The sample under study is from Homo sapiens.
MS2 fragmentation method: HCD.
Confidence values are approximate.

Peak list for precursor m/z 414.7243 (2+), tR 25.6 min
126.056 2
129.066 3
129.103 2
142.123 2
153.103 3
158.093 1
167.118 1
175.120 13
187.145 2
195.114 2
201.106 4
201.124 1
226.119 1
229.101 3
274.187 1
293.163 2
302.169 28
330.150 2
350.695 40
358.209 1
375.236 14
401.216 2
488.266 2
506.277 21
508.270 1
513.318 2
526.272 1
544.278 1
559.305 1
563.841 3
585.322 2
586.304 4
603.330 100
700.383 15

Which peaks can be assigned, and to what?
129.066: b(2), 158.093: y(1)-17, 167.118: internal-PP-28, 175.120: y(1), 195.114: internal-PP, 201.106: internal-PM-28, 201.124: internal-TV, 226.119: b(3), 229.101: internal-PM, 274.187: y(2), 293.163: y(5)-18^2, 302.169: y(5)^2, 330.150: internal-PMT, 350.695: y(6)^2, 358.209: y(3)-17, 375.236: y(3), 488.266: y(4)-18, 506.277: y(4), 526.272: internal-PPMTV, 585.322: y(5)-18, 586.304: y(5)-17, 603.330: y(5), 700.383: y(6)

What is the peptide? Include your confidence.
#1 GAPPMTVR | 99%

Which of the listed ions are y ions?
y1, y2, y3, y4, y5 and y6.

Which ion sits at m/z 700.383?
The signal at m/z 700.383 is annotated y(6): the last 6 residues (PPMTVR), charge 1+.

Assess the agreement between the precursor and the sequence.
The mass error is +2.0 ppm, as the calculated m/z is 414.7235.

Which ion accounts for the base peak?
The ion observed at m/z 603.330 is y(5). It represents the last 5 residues (PMTVR), charge 1+.